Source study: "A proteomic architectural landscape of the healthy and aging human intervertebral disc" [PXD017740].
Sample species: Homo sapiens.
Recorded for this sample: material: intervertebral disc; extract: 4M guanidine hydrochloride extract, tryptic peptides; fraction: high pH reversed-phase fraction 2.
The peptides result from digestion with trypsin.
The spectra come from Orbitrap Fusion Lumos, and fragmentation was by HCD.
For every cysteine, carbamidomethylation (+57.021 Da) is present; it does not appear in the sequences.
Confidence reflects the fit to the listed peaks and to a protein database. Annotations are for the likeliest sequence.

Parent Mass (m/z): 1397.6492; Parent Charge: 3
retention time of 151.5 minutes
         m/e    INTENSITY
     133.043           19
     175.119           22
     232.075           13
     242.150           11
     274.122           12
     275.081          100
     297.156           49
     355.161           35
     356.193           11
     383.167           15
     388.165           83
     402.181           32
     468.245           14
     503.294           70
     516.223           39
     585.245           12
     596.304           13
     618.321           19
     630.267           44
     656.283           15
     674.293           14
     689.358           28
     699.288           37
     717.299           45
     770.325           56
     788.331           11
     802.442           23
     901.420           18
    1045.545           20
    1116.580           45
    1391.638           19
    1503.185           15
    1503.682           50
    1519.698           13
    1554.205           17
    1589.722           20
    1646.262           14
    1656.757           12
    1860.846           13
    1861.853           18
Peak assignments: 133.043 -> immonium C(cam) | 175.119 -> y1 | 242.150 -> internal-LQ | 274.122 -> internal-CL | 275.081 -> b2 | 355.161 -> internal-PEQ | 356.193 -> internal-LQN | 388.165 -> b3 | 402.181 -> internal-CLQ | 468.245 -> internal-PEQL | 503.294 -> y4 | 516.223 -> b4 | 596.304 -> internal-PEQLQ | 618.321 -> y5 | 630.267 -> b5 | 689.358 -> y6 | 699.288 -> b6-H2O | 717.299 -> b6 | 770.325 -> b7-H2O | 788.331 -> b7 | 802.442 -> y7 | 901.420 -> b8 | 1045.545 -> y9 | 1116.580 -> y10 | 1391.638 -> y12 | 1503.185 -> y26^2+ | 1503.682 -> y26^2+ 13C | 1519.698 -> y13 | 1656.757 -> y14 | 1860.846 -> y16 | 1861.853 -> y16 13C
Likeliest peptide: [+43.0058]-ACLQNSAIIATPEQLQAAYEDGFHQCDAGWLADQTVR
Estimated probability: 90%
Next best: none found
Modifications: carbamylation on the N-terminus; Elemental formula: C179H272N52O61S2; Share of listed intensity explained: 85%; Bond coverage: 19 of 36; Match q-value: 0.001; Protein match: Aggrecan core protein (ACAN, P16112); Position in protein: 174-210; Species: Homo sapiens